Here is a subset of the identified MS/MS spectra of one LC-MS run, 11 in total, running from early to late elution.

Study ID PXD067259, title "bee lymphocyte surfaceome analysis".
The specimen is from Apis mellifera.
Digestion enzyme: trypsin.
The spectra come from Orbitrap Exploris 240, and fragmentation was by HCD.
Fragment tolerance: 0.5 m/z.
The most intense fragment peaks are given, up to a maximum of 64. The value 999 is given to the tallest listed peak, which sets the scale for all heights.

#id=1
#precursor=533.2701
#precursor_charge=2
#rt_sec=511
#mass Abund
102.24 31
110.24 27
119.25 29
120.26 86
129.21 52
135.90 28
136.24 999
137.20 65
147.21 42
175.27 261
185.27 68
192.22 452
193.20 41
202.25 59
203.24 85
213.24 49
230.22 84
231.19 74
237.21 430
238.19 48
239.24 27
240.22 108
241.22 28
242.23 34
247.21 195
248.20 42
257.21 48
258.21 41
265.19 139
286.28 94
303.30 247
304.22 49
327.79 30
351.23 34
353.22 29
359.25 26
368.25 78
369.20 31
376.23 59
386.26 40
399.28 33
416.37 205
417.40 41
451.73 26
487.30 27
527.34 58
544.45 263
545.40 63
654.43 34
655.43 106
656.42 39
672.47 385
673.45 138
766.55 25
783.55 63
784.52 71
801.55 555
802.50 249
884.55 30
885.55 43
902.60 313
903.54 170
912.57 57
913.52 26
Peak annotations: 175.27 = y1, 303.30 = y2, 416.37 = y3, 544.45 = y4, 672.47 = y5, 801.55 = y6, 902.60 = y7, 265.19 = b2, 286.28 = y2-NH3, 399.28 = y3-NH3, 654.43 = y5-H2O, 655.43 = y5-NH3, 783.55 = y6-H2O, 784.52 = y6-NH3, 884.55 = y7-H2O, 885.55 = y7-NH3, 247.21 = b2-H2O, 376.23 = b3-H2O, 237.21 = a2, 417.40 = y3 isotope, 545.40 = y4 isotope, 656.42 = y5-NH3 isotope, 673.45 = y5 isotope, 802.50 = y6 isotope, 903.54 = y7 isotope
Assignment: YTEQQIQR
Confidence in the match: confident, 99%
Mods: none
Monoisotopic mass: 1064.5251 Da
Taxon: Apis mellifera

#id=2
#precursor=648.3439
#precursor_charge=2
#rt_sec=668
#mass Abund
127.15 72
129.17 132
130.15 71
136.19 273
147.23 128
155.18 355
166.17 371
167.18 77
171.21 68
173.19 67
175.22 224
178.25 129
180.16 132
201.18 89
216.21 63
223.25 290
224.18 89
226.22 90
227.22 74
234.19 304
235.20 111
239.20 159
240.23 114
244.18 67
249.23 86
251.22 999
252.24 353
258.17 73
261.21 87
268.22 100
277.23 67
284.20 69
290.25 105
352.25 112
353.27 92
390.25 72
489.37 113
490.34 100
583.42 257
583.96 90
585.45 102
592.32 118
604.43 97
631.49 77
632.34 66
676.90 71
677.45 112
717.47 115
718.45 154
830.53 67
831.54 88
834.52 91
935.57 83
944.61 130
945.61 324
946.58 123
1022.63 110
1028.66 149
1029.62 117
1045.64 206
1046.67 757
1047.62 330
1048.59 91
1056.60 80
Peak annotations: 175.22 = y1, 489.37 = y4, 717.47 = y6, 830.53 = y7, 944.61 = y8, 1045.64 = y9, 251.22 = b2, 352.25 = b3, 290.25 = b5^2, 223.25 = a2
Assignment: LHTNINNSLNR
Confidence in the match: confident, 99%
Mods: none
Monoisotopic mass: 1294.6742 Da
Taxon: Apis mellifera

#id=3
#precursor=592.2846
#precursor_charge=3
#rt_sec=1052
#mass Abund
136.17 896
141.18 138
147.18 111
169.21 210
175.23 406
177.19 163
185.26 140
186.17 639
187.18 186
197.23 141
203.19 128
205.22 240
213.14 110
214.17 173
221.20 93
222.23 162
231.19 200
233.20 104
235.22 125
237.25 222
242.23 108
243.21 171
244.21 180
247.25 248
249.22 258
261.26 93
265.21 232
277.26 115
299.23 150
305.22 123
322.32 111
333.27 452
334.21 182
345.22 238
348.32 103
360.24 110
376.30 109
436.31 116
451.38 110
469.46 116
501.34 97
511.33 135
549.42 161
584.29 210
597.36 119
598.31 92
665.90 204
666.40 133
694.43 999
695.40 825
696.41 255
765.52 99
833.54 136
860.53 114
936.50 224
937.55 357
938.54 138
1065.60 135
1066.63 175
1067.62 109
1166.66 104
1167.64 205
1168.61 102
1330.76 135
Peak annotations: 175.23 = y1, 597.36 = y5, 299.23 = y5^2, 694.43 = y6, 1065.60 = y10, 1166.66 = y11, 205.22 = b2, 333.27 = b3, 436.31 = y3-NH3, 177.19 = a2, 305.22 = a3, 936.50 = y9 or b9-NH3, 136.17 = imm(Y)
Assignment: FGQIYTEGGKPSGYDR
Confidence in the match: confident, 99%
Mods: none
Monoisotopic mass: 1773.8322 Da
Taxon: Apis mellifera

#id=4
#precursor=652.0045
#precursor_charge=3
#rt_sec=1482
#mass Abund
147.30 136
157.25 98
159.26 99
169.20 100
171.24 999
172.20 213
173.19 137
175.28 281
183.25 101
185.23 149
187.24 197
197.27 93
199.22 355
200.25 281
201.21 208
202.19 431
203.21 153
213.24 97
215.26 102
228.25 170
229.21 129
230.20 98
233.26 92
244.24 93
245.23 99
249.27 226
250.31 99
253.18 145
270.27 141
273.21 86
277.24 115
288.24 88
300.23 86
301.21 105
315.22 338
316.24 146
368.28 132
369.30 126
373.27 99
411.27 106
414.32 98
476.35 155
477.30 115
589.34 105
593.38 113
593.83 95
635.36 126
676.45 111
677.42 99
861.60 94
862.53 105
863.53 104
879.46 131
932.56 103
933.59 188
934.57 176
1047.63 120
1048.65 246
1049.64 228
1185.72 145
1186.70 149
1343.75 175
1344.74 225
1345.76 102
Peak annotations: 175.28 = y1, 476.35 = y4, 589.34 = y5, 676.45 = y6, 861.60 = y8, 932.56 = y9, 1047.63 = y10, 199.22 = b2, 157.25 = y1-H2O, 273.21 = y2-NH3, 171.24 = a2
Assignment: VVSNLVSAHDANASLSVDR
Confidence in the match: probable, 90%
Mods: none
Monoisotopic mass: 1952.9916 Da
Taxon: Apis mellifera

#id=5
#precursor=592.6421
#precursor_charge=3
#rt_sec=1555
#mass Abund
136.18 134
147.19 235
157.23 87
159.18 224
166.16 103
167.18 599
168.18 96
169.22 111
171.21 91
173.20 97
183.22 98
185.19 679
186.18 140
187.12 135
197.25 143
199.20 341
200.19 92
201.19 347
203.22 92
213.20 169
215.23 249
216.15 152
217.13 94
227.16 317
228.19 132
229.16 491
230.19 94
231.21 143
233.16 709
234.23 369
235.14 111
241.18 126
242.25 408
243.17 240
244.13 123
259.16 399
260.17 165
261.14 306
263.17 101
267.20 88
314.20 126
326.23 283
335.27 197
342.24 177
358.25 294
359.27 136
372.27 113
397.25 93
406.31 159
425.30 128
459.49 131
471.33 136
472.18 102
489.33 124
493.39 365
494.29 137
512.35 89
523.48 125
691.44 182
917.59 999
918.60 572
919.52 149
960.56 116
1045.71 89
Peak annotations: 147.19 = y1, 234.23 = y2, 335.27 = y3, 406.31 = y4, 493.39 = y5, 691.44 = y7, 917.59 = y9, 459.49 = y9^2, 1045.71 = y10, 523.48 = y10^2, 261.14 = b2, 489.33 = b4, 342.24 = b3-H2O, 233.16 = a2, 494.29 = y5 isotope, 918.60 = y9 isotope
Assignment: EMVEELKPEVVSATSK
Confidence in the match: confident, 99%
Mods: none
Monoisotopic mass: 1774.9023 Da
Taxon: Apis mellifera

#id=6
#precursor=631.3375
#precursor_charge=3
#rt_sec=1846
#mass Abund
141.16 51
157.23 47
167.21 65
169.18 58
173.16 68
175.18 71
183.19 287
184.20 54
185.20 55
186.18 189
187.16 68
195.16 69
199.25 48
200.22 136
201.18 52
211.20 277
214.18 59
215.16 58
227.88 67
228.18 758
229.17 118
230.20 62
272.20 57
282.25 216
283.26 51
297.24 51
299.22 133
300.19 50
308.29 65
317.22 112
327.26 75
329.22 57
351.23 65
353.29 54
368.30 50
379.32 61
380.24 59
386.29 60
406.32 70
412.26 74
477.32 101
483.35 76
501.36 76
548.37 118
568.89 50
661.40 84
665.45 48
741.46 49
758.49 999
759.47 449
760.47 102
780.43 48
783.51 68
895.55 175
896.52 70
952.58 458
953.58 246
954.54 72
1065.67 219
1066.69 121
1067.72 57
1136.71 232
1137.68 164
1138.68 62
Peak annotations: 175.18 = y1, 406.32 = y4, 477.32 = y5, 548.37 = y6, 661.40 = y7, 758.49 = y8, 895.55 = y9, 952.58 = y10, 1065.67 = y11, 1136.71 = y12, 568.89 = y12^2, 783.51 = y17^2, 228.18 = b2, 327.26 = b3, 157.23 = y1-H2O, 741.46 = y8-NH3, 211.20 = b2-NH3, 200.22 = a2, 299.22 = a3, 759.47 = y8 isotope, 896.52 = y9 isotope, 953.58 = y10 isotope, 1066.69 = y11 isotope, 1137.68 = y12 isotope
Assignment: LNVDGGSIALGHPLAASGSR
Confidence in the match: confident, 99%
Mods: none
Monoisotopic mass: 1890.9912 Da
Taxon: Apis mellifera

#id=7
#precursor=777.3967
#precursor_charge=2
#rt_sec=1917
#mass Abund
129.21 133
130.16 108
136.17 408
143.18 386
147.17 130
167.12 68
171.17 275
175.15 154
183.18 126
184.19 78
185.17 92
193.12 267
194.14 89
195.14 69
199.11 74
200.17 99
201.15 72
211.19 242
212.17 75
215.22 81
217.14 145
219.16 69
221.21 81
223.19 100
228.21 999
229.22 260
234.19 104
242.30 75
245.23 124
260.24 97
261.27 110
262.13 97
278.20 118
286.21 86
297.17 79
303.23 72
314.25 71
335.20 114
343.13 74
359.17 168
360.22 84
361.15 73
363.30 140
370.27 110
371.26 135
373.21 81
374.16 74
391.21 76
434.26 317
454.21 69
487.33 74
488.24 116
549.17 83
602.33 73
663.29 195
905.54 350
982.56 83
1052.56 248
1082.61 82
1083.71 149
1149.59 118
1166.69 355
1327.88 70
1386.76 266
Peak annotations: 147.17 = y1, 260.24 = y2, 487.33 = y4, 602.33 = y5, 1082.61 = y9, 228.21 = b2, 359.17 = b3, 1166.69 = b10, 129.21 = y1-H2O, 242.30 = y2-H2O, 370.27 = y3-H2O, 371.26 = y3-NH3, 211.19 = b2-NH3, 454.21 = b4-H2O, 1149.59 = b10-NH3, 200.17 = a2, 136.17 = imm(Y)
Assignment: VQMITSEYDVQIK
Confidence in the match: confident, 99%
Mods: none
Monoisotopic mass: 1552.7807 Da
Taxon: Apis mellifera

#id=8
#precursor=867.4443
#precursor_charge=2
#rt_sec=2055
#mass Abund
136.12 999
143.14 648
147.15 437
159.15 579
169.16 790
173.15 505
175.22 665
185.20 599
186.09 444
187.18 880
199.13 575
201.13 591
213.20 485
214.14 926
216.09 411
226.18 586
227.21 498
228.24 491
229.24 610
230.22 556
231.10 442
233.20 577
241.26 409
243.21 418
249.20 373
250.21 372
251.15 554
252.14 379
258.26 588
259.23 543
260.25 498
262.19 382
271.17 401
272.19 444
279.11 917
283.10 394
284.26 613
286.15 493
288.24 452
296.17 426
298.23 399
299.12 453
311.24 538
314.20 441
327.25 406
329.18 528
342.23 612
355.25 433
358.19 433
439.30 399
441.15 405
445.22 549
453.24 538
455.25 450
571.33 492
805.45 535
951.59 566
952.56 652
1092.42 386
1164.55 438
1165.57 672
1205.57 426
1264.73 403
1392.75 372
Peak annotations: 175.22 = y1, 288.24 = y2, 951.59 = y8, 1164.55 = y10, 143.14 = b2, 214.14 = b3, 453.24 = b6-H2O
Assignment: AAAEGAVNVFSETQAIR
Confidence in the match: probable, 90%
Mods: none
Monoisotopic mass: 1732.8744 Da
Taxon: Apis mellifera

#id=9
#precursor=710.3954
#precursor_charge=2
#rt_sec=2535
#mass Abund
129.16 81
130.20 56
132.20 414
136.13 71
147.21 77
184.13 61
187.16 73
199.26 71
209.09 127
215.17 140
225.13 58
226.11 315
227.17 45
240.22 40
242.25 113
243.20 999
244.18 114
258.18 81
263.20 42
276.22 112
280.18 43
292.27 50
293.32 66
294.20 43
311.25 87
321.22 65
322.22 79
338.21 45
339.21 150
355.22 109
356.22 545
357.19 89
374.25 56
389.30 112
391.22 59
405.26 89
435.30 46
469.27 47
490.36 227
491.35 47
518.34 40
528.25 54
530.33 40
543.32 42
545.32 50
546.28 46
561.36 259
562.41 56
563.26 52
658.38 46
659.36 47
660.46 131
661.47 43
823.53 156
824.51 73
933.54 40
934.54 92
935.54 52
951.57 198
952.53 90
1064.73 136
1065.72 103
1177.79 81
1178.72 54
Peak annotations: 147.21 = y1, 276.22 = y2, 389.30 = y3, 490.36 = y4, 561.36 = y5, 660.46 = y6, 823.53 = y7, 951.57 = y8, 1064.73 = y9, 1177.79 = y10, 243.20 = b2, 356.22 = b3, 469.27 = b4, 129.16 = y1-H2O, 258.18 = y2-H2O, 543.32 = y5-H2O, 933.54 = y8-H2O, 934.54 = y8-NH3, 225.13 = b2-H2O, 226.11 = b2-NH3, 338.21 = b3-H2O, 339.21 = b3-NH3, 215.17 = a2, 136.13 = imm(Y), 357.19 = b3 isotope, 491.35 = y4 isotope, 562.41 = y5 isotope, 661.47 = y6 isotope, 824.51 = y7 isotope, 935.54 = y8-NH3 isotope, 952.53 = y8 isotope, 1065.72 = y9 isotope, 1178.72 = y10 isotope
Assignment: NQLIQYVATLEK
Confidence in the match: confident, 99%
Mods: none
Monoisotopic mass: 1418.7769 Da
Taxon: Apis mellifera

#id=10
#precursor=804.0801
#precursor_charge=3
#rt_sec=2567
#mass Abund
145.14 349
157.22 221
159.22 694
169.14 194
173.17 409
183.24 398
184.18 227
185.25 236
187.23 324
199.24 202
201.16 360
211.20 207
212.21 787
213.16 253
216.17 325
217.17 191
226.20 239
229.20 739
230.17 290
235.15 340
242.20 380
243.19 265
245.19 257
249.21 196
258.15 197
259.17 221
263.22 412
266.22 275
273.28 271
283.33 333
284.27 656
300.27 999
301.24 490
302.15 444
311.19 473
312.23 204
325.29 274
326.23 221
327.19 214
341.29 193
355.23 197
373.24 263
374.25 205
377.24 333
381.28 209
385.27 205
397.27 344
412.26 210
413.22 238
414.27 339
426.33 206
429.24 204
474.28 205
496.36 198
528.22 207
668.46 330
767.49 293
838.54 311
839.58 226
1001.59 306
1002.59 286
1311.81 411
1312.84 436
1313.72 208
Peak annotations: 284.27 = y2, 397.27 = y3, 199.24 = y3^2, 496.36 = y4, 668.46 = y6, 767.49 = y7, 838.54 = y8, 1001.59 = y9, 1311.81 = y12, 229.20 = b2, 300.27 = b3, 413.22 = b4, 528.22 = b5, 266.22 = y2-H2O, 211.20 = b2-H2O, 201.16 = a2
Assignment: IDAIDEQTNVPNVYAVGDVLHK
Confidence in the match: confident, 99%
Mods: none
Monoisotopic mass: 2409.2176 Da
Taxon: Apis mellifera

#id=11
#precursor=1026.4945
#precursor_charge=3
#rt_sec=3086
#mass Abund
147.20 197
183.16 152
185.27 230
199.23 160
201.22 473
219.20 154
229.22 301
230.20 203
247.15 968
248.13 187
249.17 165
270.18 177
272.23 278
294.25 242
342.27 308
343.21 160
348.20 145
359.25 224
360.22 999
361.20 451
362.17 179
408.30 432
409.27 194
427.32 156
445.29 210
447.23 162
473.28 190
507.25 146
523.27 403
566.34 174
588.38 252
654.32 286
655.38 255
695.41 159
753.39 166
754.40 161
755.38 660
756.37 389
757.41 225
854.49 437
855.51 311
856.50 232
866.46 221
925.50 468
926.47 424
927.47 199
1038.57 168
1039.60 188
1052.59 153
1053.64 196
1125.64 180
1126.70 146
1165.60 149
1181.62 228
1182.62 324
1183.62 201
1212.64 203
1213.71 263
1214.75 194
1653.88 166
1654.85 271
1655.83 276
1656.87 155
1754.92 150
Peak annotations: 147.20 = y1, 294.25 = y2, 408.30 = y3, 523.27 = y4, 654.32 = y5, 755.38 = y6, 854.49 = y7, 925.50 = y8, 1038.57 = y9, 1125.64 = y10, 1212.64 = y11, 247.15 = b2, 360.22 = b3, 473.28 = b4, 588.38 = b5, 1653.88 = b14, 229.22 = b2-H2O, 219.20 = a2, 445.29 = a4, 756.37 = y6 isotope, 855.51 = y7 isotope, 1126.70 = y10 isotope
Assignment: MDLIDLEEEHIDAEVLSSLAVTMDNFK
Confidence in the match: confident, 99%
Mods: none
Monoisotopic mass: 3076.4621 Da
Taxon: Apis mellifera